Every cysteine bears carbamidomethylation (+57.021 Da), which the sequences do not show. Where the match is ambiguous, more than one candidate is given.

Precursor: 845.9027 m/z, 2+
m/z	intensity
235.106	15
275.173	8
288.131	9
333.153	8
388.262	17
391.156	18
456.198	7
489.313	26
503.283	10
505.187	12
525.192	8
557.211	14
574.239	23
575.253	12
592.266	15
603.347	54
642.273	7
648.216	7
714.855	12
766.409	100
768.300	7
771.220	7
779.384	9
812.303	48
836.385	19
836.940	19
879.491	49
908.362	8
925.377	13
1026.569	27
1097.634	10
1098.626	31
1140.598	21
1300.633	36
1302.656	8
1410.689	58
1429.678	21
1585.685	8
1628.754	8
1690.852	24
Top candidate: DFQCNFIYNTIQK - 0.99
Modifications: only the fixed ones
Calculated mass: 1689.7821 Da
Intensity explained: 62%
Cleavages seen: 9 of 12
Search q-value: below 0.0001
Protein: 1-acyl-sn-glycerol-3-phosphate acyltransferase (SAMN05444388_101670, A0A1M5H237)
Protein's organism: Flavobacterium johnsoniae
Observed mass: 1689.791 Da
Order not shown by the fragments: D1-F2, N9-T10, Q12-K13
Peak assignments: 275.17 (y2), 388.26 (y3), 603.35 (y5), 766.41 (y6), 879.49 (y7), 1026.57 (y8), 1140.60 (y9), 1300.63 (y10), 714.86 (y11++), 391.16 (b3), 812.30 (b6), 925.38 (b7), 1410.69 (y11-H2O), 779.38 (y12-H2O++), 648.22 (b5-NH3), 908.36 (b7-NH3), 235.11 (a2)

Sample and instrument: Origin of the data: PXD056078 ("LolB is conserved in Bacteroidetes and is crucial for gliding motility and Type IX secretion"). Taxonomy: Flavobacterium johnsoniae. Digestion protease: trypsin. Instrument | timsTOF Pro.